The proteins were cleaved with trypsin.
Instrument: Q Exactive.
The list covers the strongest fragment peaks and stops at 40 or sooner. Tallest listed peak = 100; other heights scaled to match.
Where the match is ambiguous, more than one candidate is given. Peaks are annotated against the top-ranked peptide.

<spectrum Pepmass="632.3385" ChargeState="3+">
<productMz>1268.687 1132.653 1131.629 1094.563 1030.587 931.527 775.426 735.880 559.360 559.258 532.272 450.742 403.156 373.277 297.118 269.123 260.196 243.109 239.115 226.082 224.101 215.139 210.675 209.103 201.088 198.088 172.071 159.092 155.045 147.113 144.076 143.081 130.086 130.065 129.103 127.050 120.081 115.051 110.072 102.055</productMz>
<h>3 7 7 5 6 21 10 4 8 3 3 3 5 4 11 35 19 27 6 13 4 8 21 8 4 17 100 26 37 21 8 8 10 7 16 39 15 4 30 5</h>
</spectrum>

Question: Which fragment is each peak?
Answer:
172.071,b2
155.045,b2-NH3
110.072,imm H
243.109,b3
159.092,imm W
147.113,y1
931.527,y8
260.196,y2
129.103,y1-H2O
226.082,b3-NH3
297.118,b4-NH3
130.086,y1-NH3
775.426,y6
559.360,y4
209.103,internal-AH
143.081,internal-AA
144.076,a2
1131.629,y10
239.115,internal-HT
1030.587,y9
102.055,imm E
201.088,internal-AE
373.277,y3
1268.687,y11

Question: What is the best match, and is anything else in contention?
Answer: GNAAEIAHTVGVTDWLIK
Match confidence: confident, 99%
Runners-up: none

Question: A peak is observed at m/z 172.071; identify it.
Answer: At m/z 172.071 the ion is b2, which denotes the first 2 residues (GN), charge 1+.